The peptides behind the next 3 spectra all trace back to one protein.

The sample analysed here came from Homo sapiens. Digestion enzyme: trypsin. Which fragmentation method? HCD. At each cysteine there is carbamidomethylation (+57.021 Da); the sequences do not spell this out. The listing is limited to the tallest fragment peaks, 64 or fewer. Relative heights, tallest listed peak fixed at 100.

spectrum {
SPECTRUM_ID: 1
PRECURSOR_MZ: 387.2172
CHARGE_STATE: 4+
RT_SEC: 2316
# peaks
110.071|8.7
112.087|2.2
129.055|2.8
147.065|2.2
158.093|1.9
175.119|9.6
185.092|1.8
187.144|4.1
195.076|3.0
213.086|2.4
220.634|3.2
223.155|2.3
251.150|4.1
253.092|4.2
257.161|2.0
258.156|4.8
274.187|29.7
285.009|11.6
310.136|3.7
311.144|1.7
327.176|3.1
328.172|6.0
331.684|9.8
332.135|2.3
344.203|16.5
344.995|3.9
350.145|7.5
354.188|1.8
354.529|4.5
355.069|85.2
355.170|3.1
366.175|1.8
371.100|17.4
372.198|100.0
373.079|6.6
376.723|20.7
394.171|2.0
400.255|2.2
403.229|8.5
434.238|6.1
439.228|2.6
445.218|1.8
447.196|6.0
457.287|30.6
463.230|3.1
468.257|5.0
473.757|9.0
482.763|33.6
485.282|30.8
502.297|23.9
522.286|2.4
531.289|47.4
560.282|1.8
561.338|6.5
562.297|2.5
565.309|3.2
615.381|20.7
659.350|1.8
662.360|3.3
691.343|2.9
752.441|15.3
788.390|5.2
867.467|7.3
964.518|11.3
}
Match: RTNLPPDHLVEVR (99%)
Peak labels: 175.119 -> y1, 274.187 -> y2, 403.229 -> y3, 502.297 -> y4, 615.381 -> y5, 752.441 -> y6, 376.723 -> y6++, 867.467 -> y7, 434.238 -> y7++, 964.518 -> y8, 482.763 -> y8++, 531.289 -> y9++, 354.529 -> y9+++, 258.156 -> b2, 372.198 -> b3, 485.282 -> b4, 158.093 -> y1-NH3, 257.161 -> y2-NH3, 473.757 -> y8-H2O++, 522.286 -> y9-H2O++, 354.188 -> b3-H2O, 355.170 -> b3-NH3, 468.257 -> b4-NH3, 565.309 -> b5-NH3, 662.360 -> b6-NH3, 331.684 -> b6-NH3++, 344.203 -> a3, 457.287 -> a4, 185.092 -> internal PD-CO, 213.086 -> internal PD, 223.155 -> internal HL-CO, 251.150 -> internal HL, 253.092 -> internal DH, 350.145 -> internal PDH, 366.175 -> internal DHL, 447.196 -> internal PPDH, 463.230 -> internal PDHL, 560.282 -> internal PPDHL, 562.297 -> internal PDHLV, 659.350 -> internal PPDHLV, 691.343 -> internal PDHLVE, 110.071 -> H immonium, 112.087 -> R-NH3 immonium

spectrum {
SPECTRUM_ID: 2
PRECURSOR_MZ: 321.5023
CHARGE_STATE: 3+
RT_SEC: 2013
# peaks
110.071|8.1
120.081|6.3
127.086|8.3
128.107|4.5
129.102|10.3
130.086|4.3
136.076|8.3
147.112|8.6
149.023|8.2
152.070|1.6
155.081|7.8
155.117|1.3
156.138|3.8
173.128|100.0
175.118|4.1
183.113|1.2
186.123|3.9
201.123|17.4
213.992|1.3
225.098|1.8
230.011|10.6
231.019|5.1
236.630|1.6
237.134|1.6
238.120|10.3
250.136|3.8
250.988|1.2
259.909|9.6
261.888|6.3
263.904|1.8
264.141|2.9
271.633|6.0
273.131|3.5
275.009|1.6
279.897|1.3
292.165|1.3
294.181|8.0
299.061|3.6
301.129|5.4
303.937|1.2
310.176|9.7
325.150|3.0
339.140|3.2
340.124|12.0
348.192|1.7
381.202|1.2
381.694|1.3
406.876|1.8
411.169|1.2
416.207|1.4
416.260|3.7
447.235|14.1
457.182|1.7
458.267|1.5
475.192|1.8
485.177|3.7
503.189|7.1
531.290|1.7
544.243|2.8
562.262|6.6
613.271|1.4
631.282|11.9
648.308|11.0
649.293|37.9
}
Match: ISLSN[+0.9840]HYK (99%)
Peak labels: 147.112 -> y1, 310.176 -> y2, 447.235 -> y3, 562.262 -> y4, 649.293 -> y5, 325.150 -> y5++, 381.694 -> y6++, 201.123 -> b2, 129.102 -> y1-H2O, 130.086 -> y1-NH3, 292.165 -> y2-H2O, 631.282 -> y5-H2O, 416.207 -> y7-H2O++, 183.113 -> b2-H2O, 173.128 -> a2, 301.129 -> internal HY, 340.124 -> internal SN[+0.9840]H, 503.189 -> internal SN[+0.9840]HY, 110.071 -> H immonium, 136.076 -> Y immonium

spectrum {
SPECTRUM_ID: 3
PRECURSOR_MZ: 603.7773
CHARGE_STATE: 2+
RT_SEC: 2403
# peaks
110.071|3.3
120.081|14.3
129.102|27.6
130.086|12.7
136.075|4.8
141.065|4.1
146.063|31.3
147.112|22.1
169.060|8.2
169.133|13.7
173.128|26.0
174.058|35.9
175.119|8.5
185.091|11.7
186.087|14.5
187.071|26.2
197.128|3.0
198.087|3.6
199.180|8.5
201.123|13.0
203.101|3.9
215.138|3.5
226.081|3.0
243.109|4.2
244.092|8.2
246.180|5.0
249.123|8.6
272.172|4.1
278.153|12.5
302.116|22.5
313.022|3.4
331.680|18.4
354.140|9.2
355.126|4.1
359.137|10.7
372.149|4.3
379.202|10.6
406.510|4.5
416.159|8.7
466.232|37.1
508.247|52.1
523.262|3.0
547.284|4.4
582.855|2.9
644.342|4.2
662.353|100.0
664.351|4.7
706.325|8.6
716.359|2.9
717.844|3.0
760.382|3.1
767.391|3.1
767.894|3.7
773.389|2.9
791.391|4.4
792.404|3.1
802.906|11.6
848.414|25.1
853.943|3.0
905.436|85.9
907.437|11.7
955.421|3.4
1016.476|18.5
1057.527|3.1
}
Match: [+42.0106]-MQGGEPVSTMK (99%)
Peak labels: 147.112 -> y1, 278.153 -> y2, 379.202 -> y3, 466.232 -> y4, 662.353 -> y6, 331.680 -> y6++, 791.391 -> y7, 848.414 -> y8, 905.436 -> y9, 174.058 -> b1, 302.116 -> b2, 359.137 -> b3, 416.159 -> b4, 129.102 -> y1-H2O, 130.086 -> y1-NH3, 547.284 -> y5-H2O, 644.342 -> y6-H2O, 773.389 -> y7-H2O, 1016.476 -> y10-NH3, 508.247 -> y10-H2O++, 146.063 -> a1, 169.060 -> internal GE-H2O, 169.133 -> internal PV-CO, 186.087 -> internal QG, 187.071 -> internal GE, 197.128 -> internal PV, 226.081 -> internal GGE-H2O, 243.109 -> internal QGG, 244.092 -> internal GGE, 372.149 -> internal QGGE

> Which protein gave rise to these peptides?
Oxysterol-binding protein-related protein 11 (OSBPL11, Q9BXB4).

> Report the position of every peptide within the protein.
MQGGEPVSTMK (1-11), RTNLPPDHLVEVR (209-221), ISLSNHYK (300-307).

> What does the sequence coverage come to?
32 of 747 residues; coverage 4%.